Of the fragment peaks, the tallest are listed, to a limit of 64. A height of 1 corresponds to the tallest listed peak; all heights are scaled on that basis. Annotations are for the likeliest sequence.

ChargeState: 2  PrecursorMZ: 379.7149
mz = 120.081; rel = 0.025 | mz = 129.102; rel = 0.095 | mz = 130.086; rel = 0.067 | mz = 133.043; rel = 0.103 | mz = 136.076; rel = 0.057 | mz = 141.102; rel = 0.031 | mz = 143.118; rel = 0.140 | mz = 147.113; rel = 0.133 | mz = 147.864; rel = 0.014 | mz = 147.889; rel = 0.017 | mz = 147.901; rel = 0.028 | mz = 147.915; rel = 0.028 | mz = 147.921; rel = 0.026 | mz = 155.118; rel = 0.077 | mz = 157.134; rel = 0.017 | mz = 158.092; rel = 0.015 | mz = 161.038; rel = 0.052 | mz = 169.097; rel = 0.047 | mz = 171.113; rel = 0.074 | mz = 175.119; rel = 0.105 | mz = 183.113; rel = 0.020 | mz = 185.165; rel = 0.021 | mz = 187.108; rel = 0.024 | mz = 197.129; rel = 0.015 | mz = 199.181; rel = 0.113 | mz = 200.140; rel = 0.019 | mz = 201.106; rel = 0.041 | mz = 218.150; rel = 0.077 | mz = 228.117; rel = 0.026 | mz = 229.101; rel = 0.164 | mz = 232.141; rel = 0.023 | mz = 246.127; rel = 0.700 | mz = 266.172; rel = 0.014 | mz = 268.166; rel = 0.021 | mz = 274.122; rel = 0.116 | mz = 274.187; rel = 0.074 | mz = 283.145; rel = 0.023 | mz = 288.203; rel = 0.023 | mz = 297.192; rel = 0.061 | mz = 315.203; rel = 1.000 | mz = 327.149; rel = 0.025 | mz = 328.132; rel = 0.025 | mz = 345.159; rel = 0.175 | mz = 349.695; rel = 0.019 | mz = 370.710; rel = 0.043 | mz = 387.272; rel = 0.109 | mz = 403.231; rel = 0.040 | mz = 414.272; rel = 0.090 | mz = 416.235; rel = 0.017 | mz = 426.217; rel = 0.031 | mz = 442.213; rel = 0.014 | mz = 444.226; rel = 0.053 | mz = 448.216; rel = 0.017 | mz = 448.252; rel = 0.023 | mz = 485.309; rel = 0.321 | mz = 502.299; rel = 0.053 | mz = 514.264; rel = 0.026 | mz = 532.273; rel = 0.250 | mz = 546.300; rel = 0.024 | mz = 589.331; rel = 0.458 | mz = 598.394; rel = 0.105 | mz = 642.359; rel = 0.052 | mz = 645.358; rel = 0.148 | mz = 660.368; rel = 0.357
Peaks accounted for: 129.10 -> y1-H2O; 130.09 -> y1-NH3; 133.04 -> a1; 141.10 -> int PA-CO; 143.12 -> int AV-CO; 147.11 -> y1; 169.10 -> int PA; 171.11 -> int AV; 197.13 -> int VP; 200.14 -> y2-H2O; 218.15 -> y2; 246.13 -> a2; 268.17 -> int AVP; 274.12 -> b2; 297.19 -> y3-H2O; 315.20 -> y3; 327.15 -> b3-H2O; 345.16 -> b3; 370.71 -> parent-H2O++; 414.27 -> y4; 416.24 -> a4; 426.22 -> b4-H2O; 444.23 -> b4; 485.31 -> y5; 598.39 -> y6
Assignment: C(cam)LAVPAK (0.99)
Mods: carbamidomethylation on C1; Elemental formula: C33H59N9O9S; Monoisotopic mass: 757.4156 Da; Error: -0.5 ppm; Protein match: Hydrogenase assembly chaperone HypC (hypC, A0A916KN94); Location: 2-8; Observed mass: 757.415 Da; Order not shown by the fragments: none

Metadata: The sample was taken from Dehalococcoides mccartyi CBDB1. Experimental condition: strain: CBDB1; material: cells; medium: carbonate-buffered synthetic medium with acetate, hydrogen and 1,2,3-trichlorobenzene. The proteins underwent trypsin digestion.